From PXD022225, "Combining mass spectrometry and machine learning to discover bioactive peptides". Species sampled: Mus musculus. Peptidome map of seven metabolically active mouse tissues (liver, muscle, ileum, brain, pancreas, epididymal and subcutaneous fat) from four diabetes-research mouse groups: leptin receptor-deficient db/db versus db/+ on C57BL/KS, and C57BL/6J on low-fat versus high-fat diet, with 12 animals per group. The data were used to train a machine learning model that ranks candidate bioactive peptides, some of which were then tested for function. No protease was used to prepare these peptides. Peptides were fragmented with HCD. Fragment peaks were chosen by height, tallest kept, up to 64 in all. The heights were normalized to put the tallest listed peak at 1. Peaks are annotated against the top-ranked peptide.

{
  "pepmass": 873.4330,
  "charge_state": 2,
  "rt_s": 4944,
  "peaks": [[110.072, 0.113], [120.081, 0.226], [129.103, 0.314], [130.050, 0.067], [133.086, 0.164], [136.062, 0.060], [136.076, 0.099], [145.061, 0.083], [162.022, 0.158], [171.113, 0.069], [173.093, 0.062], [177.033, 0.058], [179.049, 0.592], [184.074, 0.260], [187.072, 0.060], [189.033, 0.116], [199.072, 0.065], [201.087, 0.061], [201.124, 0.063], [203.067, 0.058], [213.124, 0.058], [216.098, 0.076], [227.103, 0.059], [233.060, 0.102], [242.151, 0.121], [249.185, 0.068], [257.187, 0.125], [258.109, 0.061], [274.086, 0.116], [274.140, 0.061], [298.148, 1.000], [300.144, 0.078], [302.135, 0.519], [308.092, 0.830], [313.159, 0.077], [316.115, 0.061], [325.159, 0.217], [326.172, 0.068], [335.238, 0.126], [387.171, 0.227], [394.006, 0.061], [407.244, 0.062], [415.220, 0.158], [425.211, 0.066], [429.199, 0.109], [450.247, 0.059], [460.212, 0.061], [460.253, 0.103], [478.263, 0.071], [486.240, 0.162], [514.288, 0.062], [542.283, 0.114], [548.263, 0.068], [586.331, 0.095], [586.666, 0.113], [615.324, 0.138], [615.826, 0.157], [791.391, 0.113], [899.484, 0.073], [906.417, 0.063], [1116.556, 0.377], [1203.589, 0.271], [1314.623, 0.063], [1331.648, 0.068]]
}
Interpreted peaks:
ion	m/z
y7	791.391
y8	906.417
y10	1116.556
y11	1203.589
y12	1331.648
b2	203.067
b3	302.135
b4	415.220
y12-NH3	1314.623
a3	274.140
Top hit: SDVLQSPLDSTARDEL
Estimated confidence: fairly confident, 90%
Runners-up: nothing close
Monoisotopic mass: 1744.8479 Da
Mass error: +2.0 ppm
Explained intensity: 18%
Cleavages seen: 7 of 15
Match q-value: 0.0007
Protein match: Procollagen galactosyltransferase 1 (Colgalt1, Q8K297)
Location: 602-617